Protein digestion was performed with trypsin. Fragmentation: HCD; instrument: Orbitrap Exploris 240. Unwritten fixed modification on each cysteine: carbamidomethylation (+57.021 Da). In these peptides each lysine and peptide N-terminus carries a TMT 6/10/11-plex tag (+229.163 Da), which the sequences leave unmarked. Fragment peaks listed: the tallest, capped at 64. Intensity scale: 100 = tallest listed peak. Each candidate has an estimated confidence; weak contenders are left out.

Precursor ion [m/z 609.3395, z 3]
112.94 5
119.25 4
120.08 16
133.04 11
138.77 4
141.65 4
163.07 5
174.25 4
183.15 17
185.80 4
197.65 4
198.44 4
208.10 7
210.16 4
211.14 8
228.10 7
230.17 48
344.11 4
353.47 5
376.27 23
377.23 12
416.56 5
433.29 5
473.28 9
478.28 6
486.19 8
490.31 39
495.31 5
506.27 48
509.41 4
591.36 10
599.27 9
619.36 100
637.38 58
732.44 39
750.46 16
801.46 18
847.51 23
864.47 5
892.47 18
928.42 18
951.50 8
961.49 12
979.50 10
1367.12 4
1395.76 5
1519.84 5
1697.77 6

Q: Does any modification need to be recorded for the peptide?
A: No, none to report.

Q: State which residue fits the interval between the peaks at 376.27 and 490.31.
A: Spacing 114.04 -> asparagine (N), residue mass 114.04.

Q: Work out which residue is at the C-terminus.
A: Lysine, i.e. K.

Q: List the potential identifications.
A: FELLCSPLFNK [0.99]

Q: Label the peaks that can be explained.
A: {"y1": 376.27, "y2": 490.31, "y3": 637.38, "y4": 750.46, "y5": 847.51, "b1": 377.23, "b2": 506.27, "b3": 619.36, "b4": 732.44, "b5": 892.47, "b6": 979.50, "y2-NH3": 473.28, "b6-H2O": 961.49, "a2": 478.28, "a3": 591.36, "a5": 864.47, "a6": 951.50, "PL-CO internal": 183.15, "PL internal": 211.14, "F immonium": 120.08, "C(cam) immonium": 133.04, "tag ion": 230.17}

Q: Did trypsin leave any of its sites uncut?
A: There are none.